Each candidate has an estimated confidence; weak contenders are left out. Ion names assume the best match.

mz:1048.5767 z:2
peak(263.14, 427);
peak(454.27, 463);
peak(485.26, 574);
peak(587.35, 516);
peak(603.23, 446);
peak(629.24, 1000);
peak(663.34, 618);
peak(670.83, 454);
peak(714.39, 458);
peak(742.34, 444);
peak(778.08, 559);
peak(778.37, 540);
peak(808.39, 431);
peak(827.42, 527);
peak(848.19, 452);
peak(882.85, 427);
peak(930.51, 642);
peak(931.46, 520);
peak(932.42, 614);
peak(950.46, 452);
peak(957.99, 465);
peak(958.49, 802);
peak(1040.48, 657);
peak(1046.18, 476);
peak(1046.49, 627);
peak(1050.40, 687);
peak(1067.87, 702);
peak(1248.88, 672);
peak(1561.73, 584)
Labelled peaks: 587.35 is y5, 930.51 is y8, 629.24 is b6
Peptide: [Gln->pyro-Glu]-QATDETLVLVLETLQQAIK
Reliability: 0.60

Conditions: Sample organism: Arabidopsis thaliana. Digested with trypsin. Instrument = maXis.